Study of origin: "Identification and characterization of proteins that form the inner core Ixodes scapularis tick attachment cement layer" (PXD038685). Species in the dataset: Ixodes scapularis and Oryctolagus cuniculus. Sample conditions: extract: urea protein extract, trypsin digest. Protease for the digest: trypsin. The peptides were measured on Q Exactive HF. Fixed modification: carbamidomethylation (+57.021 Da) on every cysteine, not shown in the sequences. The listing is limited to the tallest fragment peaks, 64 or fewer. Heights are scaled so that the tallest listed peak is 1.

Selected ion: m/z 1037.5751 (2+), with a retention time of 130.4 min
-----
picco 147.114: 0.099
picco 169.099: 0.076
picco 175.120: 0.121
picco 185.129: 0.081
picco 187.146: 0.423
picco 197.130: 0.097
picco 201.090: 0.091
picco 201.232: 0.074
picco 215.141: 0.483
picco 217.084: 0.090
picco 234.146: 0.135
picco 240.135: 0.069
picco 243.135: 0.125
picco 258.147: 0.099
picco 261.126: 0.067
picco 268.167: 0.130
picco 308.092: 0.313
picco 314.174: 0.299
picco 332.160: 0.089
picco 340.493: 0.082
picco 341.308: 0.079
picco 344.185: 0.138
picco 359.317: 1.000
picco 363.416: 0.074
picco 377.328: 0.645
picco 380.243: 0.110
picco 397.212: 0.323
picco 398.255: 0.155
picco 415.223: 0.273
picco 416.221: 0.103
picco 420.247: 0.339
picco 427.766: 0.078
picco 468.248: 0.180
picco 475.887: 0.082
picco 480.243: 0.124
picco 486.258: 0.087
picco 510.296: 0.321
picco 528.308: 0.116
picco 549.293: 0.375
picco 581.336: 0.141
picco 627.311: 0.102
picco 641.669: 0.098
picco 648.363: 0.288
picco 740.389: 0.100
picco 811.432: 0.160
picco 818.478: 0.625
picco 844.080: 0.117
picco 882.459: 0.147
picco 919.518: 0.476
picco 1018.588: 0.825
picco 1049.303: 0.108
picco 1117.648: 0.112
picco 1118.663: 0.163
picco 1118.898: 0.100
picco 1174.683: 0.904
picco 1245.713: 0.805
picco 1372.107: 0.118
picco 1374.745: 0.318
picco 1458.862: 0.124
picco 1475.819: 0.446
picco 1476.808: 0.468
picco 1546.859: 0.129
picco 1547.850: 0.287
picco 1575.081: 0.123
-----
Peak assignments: 147.11 is y1, 234.15 is y2, 420.25 is y4, 549.29 is y5, 648.36 is y6, 818.48 is y8, 919.52 is y9, 1018.59 is y10, 1117.65 is y11, 1174.68 is y12, 1245.71 is y13, 1374.75 is y14, 1475.82 is y15, 1546.86 is y16, 215.14 is b2, 344.19 is b3, 415.22 is b4, 528.31 is b5, 197.13 is b2-H2O, 397.21 is b4-H2O, 510.30 is b5-H2O, 581.34 is b6-H2O, 811.43 is b8-H2O, 882.46 is b9-H2O, 187.15 is a2, 185.13 is int AL, 201.09 is int EA, 217.08 is int ES, 240.14 is int VTG-H2O, 243.14 is int LE, 258.15 is int VTG, 314.17 is int LEA
Peptide: TLEALATEAGVVTGLVESVSK
Confidence in the match: high, 99%
Molecular formula: C90H156N22O33
Monoisotopic mass: 2073.1205 Da
Error: +7.3 ppm
Explained intensity: 63%
Backbone bonds with an ion: 17 of 20
Species: Ixodes scapularis
Neutral mass: 2073.136 Da
Stretches of unproven order: T1-L2, G14-L15, S18-V19